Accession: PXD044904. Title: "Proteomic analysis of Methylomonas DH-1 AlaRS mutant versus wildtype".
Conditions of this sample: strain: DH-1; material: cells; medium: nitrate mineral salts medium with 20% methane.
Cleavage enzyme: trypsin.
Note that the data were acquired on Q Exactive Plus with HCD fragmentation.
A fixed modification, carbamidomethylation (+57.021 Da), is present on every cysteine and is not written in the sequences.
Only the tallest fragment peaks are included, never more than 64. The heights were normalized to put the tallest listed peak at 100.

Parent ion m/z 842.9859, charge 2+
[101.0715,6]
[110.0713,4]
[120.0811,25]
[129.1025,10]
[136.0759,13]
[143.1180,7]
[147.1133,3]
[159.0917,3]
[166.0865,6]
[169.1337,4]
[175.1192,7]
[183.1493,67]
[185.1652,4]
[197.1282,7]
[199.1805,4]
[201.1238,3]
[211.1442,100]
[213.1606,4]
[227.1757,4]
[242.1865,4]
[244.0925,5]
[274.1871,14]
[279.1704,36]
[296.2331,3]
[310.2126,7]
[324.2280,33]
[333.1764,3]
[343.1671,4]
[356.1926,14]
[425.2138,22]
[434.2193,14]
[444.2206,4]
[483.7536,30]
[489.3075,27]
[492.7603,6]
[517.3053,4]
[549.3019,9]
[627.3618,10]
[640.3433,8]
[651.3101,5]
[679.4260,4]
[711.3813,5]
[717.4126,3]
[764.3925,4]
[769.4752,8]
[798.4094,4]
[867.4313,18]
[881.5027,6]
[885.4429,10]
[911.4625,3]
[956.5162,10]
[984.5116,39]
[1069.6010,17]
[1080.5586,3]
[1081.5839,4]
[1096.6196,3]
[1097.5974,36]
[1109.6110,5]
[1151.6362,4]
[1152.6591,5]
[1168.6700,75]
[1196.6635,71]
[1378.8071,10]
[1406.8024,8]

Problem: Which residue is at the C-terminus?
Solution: Phenylalanine, symbol F.

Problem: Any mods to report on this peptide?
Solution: No modification to report.

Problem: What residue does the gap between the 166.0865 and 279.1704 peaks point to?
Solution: Spacing 113.0839 -> leucine or isoleucine (L/I), residue mass 113.0841.

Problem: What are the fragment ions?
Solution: 166.09 -> y1 +F | 279.17 -> y2 +I | 489.31 -> y4 +PI | 444.22 -> b4 | 640.34 -> b6 +PV | 711.38 -> b7 +A | 798.41 -> b8 +S | 885.44 -> b9 +S | 984.51 -> b10 +V | 492.76 -> b10++ | 1097.60 -> b11 +I | 549.30 -> b11++ | 1196.66 -> b12 +V | 1406.80 -> b14 +PI | 867.43 -> b9-H2O | 434.22 -> b9-H2O++ | 483.75 -> b10-H2O++ | 956.52 -> a10 | 1069.60 -> a11 | 1168.67 -> a12 | 1378.81 -> a14 | 169.13 -> internal PV-CO | 183.15 -> internal PI-CO | 185.17 -> internal VI-CO | 197.13 -> internal PV | 199.18 -> internal II-CO | 211.14 -> internal PI | 213.16 -> internal VI | 227.18 -> internal II | 310.21 -> internal IVP | 324.23 -> internal PII | 120.08 -> imm. F

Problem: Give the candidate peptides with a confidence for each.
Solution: RGETPVASSVIVPIIF
Probability: 99%

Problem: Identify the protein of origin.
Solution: Protein TonB (A1355_05330, A0A177NNB3, Methylomonas koyamae), residues 245 to 260.

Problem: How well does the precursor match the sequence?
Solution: The m/z should be 842.9853 in theory, so the error is +0.8 ppm.

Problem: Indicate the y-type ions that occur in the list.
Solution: y1, y2 and y4.